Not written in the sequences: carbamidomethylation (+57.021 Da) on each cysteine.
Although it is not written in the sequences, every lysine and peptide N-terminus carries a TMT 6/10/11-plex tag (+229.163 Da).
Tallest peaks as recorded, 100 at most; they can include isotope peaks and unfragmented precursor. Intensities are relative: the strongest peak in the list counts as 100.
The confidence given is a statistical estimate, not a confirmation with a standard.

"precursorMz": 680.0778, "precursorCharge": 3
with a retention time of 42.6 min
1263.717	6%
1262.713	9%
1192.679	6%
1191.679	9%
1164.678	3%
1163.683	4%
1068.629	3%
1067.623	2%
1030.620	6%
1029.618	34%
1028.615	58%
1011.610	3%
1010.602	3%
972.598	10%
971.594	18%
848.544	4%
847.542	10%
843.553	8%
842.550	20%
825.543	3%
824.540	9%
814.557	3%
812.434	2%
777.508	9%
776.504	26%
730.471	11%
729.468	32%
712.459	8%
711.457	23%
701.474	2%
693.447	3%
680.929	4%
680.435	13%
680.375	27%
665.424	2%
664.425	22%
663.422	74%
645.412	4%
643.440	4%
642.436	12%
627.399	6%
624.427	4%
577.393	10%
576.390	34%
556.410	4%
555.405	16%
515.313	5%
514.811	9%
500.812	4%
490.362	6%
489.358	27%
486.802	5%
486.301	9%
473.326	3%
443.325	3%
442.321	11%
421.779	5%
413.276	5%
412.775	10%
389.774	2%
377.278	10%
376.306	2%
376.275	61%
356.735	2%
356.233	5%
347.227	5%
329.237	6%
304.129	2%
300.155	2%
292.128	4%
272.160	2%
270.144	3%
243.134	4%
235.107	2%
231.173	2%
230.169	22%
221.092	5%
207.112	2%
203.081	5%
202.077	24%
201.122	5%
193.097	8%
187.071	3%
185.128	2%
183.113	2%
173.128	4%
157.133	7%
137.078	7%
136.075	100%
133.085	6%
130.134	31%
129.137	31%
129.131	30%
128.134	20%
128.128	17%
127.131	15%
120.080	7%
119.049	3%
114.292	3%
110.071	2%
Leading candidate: VLLSSLEGYAISSIK (confidence 0.99)
Modified residues: only the fixed ones | Elemental formula: C88[13C]8H162N18[15N]2O27 | Calculated mass: 2037.2127 Da | Bond coverage: 14 of 14 | Measured neutral mass: 2037.212 Da
Identified fragments: 127.131 = reporter; 128.128 = reporter; 128.134 = reporter; 129.131 = reporter; 129.137 = reporter; 130.134 = reporter; 136.075 = Y immonium; 137.078 = Y immonium 13C; 157.133 = internal-AI-CO; 173.128 = internal-LS-CO; 183.113 = internal-LS-H2O; 185.128 = internal-AI; 187.071 = internal-EG; 193.097 = internal-GY-CO; 201.122 = internal-LS; 207.112 = internal-YA-CO; 221.092 = internal-GY; 230.169 = whole tag; 231.173 = whole tag 13C; 235.107 = internal-YA; 243.134 = internal-LE; 272.160 = internal-AIS; 292.128 = internal-GYA; 300.155 = internal-LEG; 329.237 = b1; 376.275 = y1; 377.278 = y1 13C; 442.321 = b2; 443.325 = b2 13C; 489.358 = y2; 490.362 = y2 13C; 555.405 = b3; 556.410 = b3 13C; 576.390 = y3; 577.393 = y3 13C; 624.427 = b4-H2O; 642.436 = b4; 643.440 = b4 13C; 645.412 = y4-H2O; 663.422 = y4; 664.425 = y4 13C; 665.424 = y4 13C2; 701.474 = a5; 711.457 = b5-H2O; 712.459 = b5-H2O 13C; 729.468 = b5; 730.471 = b5 13C; 776.504 = y5; 777.508 = y5 13C; 814.557 = a6; 824.540 = b6-H2O; 825.543 = b6-H2O 13C; 842.550 = b6; 843.553 = b6 13C; 847.542 = y6; 848.544 = y6 13C; 971.594 = b7; 972.598 = b7 13C; 1010.602 = y7; 1011.610 = y7 13C; 1028.615 = b8; 1029.618 = b8 13C; 1030.620 = b8 13C2; 1067.623 = y8; 1068.629 = y8 13C; 1163.683 = a9; 1164.678 = a9 13C; 1191.679 = b9; 1192.679 = b9 13C; 1262.713 = b10; 1263.717 = b10 13C

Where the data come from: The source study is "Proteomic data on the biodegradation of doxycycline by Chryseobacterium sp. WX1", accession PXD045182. The sample was prepared from Chryseobacterium sp. P567. Recorded for this sample: strain: WX1; material: cells; time: 24 h; medium: doxycycline degradation medium. The peptides result from digestion with trypsin. The measurements used Orbitrap Exploris 480 as the mass spectrometer and HCD for fragmentation.